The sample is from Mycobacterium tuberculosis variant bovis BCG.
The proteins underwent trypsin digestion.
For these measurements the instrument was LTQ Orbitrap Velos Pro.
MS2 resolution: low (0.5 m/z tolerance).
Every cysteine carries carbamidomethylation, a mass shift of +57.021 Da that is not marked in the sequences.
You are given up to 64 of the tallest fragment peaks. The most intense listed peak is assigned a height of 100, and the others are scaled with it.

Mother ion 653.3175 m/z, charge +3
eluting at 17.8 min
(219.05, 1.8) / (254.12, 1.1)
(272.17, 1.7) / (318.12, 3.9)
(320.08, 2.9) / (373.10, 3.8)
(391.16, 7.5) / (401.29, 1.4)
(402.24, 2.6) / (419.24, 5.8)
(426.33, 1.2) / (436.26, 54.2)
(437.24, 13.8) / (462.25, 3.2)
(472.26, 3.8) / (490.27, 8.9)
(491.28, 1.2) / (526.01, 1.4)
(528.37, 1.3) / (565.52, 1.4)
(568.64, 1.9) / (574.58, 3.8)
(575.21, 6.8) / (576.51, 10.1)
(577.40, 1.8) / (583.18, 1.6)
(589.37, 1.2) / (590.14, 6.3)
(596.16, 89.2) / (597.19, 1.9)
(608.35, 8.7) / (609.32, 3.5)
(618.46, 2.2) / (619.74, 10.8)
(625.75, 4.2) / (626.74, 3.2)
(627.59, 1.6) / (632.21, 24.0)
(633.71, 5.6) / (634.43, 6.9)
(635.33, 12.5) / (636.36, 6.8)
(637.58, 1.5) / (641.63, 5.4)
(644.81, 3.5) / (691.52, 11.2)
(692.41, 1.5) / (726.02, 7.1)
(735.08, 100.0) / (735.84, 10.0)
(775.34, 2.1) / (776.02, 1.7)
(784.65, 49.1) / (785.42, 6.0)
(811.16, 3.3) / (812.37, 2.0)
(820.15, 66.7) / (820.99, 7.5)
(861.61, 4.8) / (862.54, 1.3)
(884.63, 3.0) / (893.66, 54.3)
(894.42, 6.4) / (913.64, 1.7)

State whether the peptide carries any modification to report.
Yes, report oxidation on M3.

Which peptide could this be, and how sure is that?
TAM[Oxidation]AVSDDTHTGGAVQKPR, probability 99%

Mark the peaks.
576.51 is y11++, 691.52 is y13++, 735.08 is y14++, 784.65 is y15++, 820.15 is y16++, 893.66 is y17++, 596.16 is y17+++, 619.74 is y18+++, 320.08 is b3+, 391.16 is b4+, 490.27 is b5+, 373.10 is b4-H2O+, 472.26 is b5-H2O+, 491.28 is b5+ isotope

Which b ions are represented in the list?
b3, b4 and b5.

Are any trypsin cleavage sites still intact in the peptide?
No.

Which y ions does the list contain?
y11, y13, y14, y15, y16, y17 and y18.